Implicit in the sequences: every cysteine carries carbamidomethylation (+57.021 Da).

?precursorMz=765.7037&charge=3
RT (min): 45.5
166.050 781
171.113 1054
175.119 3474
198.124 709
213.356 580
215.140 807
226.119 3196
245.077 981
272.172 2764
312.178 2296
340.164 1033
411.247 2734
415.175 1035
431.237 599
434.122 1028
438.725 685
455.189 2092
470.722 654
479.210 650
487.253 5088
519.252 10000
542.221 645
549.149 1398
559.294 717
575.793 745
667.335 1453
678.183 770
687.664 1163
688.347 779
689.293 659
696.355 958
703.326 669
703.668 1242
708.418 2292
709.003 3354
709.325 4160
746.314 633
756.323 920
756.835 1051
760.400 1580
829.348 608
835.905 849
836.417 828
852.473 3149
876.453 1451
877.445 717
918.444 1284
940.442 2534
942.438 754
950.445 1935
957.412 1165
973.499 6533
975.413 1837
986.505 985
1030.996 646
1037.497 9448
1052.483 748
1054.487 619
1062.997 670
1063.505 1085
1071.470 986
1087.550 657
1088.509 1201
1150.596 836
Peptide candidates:
1) VAPQNDSFGTQLPPM[Oxidation]HQQQR [99%]
Modified residues: oxidation on M15 | Elemental formula: C97H151N31O32S | Calculated monoisotopic mass: 2294.0862 Da | Precursor error: +1.3 ppm | Explained intensity: 54% | Source protein: Isoform 2 of Far upstream element-binding protein 1 (FUBP1, Q96AE4-2) | Position in protein: 78-97 | Species: Homo sapiens
Matched peaks: b2 (171.113); y1 (175.119); y5-NH3^2 (340.164); y3 (431.237); y7-CH4SO^2 (438.725); internal PQND (455.189); y7^2 (470.722); internal PPM[Oxidation]H (479.210); y8-CH4SO^2 (487.253); y8^2 (519.252); internal PQNDS (542.221); y4 (559.294); y9^2 (575.793); internal PQNDSF (689.293); y5 (696.355); y18^3 (709.003); y14^2 (835.905); y16-CH4SO^2 (918.444); y7 (940.442); y16^2 (950.445); y8-CH4SO (973.499); y18-CH4SO^2 (1030.996); y8 (1037.497); b19-NH3^2 (1052.483); y18-NH3^2 (1054.487); y18^2 (1062.997); y18^2 13C (1063.505)

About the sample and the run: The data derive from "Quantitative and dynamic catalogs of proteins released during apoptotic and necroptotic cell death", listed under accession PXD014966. The sample under study is from Homo sapiens. Digestion: trypsin. For these spectra the fragmentation method was HCD.